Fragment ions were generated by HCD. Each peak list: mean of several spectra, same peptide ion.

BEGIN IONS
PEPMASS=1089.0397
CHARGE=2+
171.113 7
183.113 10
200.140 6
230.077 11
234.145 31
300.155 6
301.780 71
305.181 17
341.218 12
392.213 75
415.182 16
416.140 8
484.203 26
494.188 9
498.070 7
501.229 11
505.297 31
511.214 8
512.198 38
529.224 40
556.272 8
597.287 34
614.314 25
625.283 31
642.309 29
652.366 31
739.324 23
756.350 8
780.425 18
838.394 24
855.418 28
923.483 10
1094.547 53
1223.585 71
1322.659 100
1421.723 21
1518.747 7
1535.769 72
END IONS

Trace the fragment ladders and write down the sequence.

The precursor is at m/z 1089.0397, its charge is 2+, and its neutral mass is 2176.065 Da.

Take water plus a proton (19.018) as the start and read the y series from the C-terminus:
y2 234.145: +215.127 = possibly K + S (order not shown)
y3 305.181: +71.036 = A
y4 392.213: +87.032 = S
y5 505.297: +113.084 = L/I
y6 652.366: +147.069 = F
y7 780.425: +128.059 = Q
y8 923.483: +143.058 = E(+14.02)
y10 1094.547: +171.064 = possibly G + N (order not shown)
y11 1223.585: +129.038 = E
y12 1322.659: +99.074 = V
y13 1421.723: +99.064 = V
y14 1535.769: +114.046 = N
Between the last y ion and the whole peptide (MH+): 641.30 = a gap, not read here

b fragments, read from the N-terminus, starting with one proton (1.007):
b2 171.113: +170.106 = possibly A + V, or G + L/I (order not shown)
b3 300.155: +129.042 = E
b4 415.182: +115.027 = D
b5 529.224: +114.042 = N
b6 642.309: +113.085 = L/I
b7 756.350: +114.041 = N
b8 855.418: +99.068 = V

Together the steps give (170.106 Da)EDNLNVVE(171.064 Da)E(me)QFLSA(215.127 Da), with each open stretch written as its mass. L stands for leucine or isoleucine, which have the same mass.

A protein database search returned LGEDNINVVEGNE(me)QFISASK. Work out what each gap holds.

170.106 Da is LG, whose residues add up to 170.106.
171.064 Da is GN, whose residues add up to 171.064.
215.127 Da is SK, whose residues add up to 215.127.
Its calculated mass is 2176.065 Da, and the precursor gives 2176.065.

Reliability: confident, 99%
Peak identities: 234.145 (y2); 305.181 (y3); 392.213 (y4); 505.297 (y5); 652.366 (y6); 780.425 (y7); 923.483 (y8); 1094.547 (y10); 1223.585 (y11); 1322.659 (y12); 1421.723 (y13); 1535.769 (y14); 171.113 (b2); 300.155 (b3); 415.182 (b4); 529.224 (b5); 642.309 (b6); 756.350 (b7); 855.418 (b8); 1518.747 (y14-NH3); 511.214 (b5-H2O); 512.198 (b5-NH3); 625.283 (b6-NH3); 739.324 (b7-NH3); 838.394 (b8-NH3); 501.229 (a5); 614.314 (a6); 230.077 (internal DN); 416.140 (internal GEDN)